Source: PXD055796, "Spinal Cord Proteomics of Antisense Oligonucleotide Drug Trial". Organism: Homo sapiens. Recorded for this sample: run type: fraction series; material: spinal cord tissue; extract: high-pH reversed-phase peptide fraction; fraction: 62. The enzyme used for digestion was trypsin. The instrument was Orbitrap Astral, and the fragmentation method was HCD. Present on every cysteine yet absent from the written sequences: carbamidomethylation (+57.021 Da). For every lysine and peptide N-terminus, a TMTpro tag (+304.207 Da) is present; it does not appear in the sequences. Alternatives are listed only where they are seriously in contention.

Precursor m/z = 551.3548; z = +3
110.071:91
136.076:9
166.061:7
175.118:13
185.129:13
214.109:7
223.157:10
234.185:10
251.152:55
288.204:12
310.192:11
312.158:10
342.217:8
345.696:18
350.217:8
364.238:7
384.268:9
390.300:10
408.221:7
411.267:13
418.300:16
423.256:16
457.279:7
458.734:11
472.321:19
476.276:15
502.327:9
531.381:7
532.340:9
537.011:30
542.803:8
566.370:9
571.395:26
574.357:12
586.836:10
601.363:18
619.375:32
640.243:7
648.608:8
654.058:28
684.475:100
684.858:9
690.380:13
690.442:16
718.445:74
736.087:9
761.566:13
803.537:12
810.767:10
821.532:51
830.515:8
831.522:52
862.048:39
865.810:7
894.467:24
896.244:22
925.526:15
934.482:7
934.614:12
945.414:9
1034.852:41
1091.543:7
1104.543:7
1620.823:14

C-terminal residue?
Arginine (R)

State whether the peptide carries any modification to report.
No, none to report.

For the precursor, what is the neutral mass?
Mass (neutral) 1651.043 Da, computed as (m/z − 1.00728) × 3.

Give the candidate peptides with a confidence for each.
LGGSVLHLVLALR
Confidence: near certain, 99%

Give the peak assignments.
110.071 is imm H; 175.118 is y1; 185.129 is internal LA; 251.152 is internal LH; 288.204 is y2; 342.217 is y3-NH3; 350.217 is internal VLH; 390.300 is a1; 411.267 is y7++; 418.300 is b1; 472.321 is y4; 532.340 is b3; 571.395 is y5; 601.363 is b4-H2O; 619.375 is b4; 684.475 is y6; 690.442 is a5; 718.445 is b5; 821.532 is y7; 831.522 is b6; 934.614 is y8

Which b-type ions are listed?
b1, b3, b4, b5 and b6.

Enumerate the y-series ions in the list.
y1, y2, y4, y5, y6, y7 and y8.

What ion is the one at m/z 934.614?
For m/z 934.614, the assignment is y8: the last 8 residues (LHLVLALR), charge 1+.